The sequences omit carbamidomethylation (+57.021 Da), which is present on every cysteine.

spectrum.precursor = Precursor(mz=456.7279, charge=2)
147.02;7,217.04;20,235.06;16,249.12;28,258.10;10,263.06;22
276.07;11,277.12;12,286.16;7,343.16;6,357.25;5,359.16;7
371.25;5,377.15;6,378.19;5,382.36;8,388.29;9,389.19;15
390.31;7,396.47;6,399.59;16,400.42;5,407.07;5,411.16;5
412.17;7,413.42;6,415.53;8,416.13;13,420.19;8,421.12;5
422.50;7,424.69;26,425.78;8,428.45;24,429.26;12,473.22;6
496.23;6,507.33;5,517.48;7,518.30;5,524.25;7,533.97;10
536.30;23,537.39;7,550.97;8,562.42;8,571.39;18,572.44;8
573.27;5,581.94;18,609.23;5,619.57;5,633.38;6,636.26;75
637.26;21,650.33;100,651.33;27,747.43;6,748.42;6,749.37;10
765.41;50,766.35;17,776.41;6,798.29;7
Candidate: FDNFIEK
Estimated probability: 99%
Other candidates: none
Elemental formula: C43H61N9O13
Calculated mass: 911.4389 Da
Mass error: +2.6 ppm
Intensity explained: 43%
Bond coverage: 6 of 6
Protein: DUF31 domain-containing protein (mhp244, Q601F8)
Species: Mesomycoplasma hyopneumoniae
Measured neutral mass: 911.441 Da
Assignments: 650.33 y5 | 765.41 y6 | 651.33 y5 isotope | 536.30 y4 | 263.06 b2 | 766.35 b6 | 235.06 a2 | 389.19 y3 | 276.07 y2 | 749.37 b6-NH3 | 258.10 y2-H2O | 147.02 y1 | 537.39 y4 isotope | 524.25 b4 | 359.16 b3-H2O | 377.15 b3 | 496.23 a4 | 633.38 y5-NH3 | 747.43 y6-H2O | 609.23 a5 | 371.25 y3-H2O

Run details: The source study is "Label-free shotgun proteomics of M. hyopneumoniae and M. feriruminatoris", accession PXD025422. The study's record names Mesomycoplasma hyopneumoniae 232 and Mycoplasma feriruminatoris. The sample: strain: 232; material: cells; medium: Hayflick medium without glucose with 0.5% sodium pyruvate; time: 48 h growth. Proteins were proteolysed with trypsin. Instrument = LTQ Orbitrap Velos; fragmentation = CID. Fragment m/z values are accurate only to about 0.5.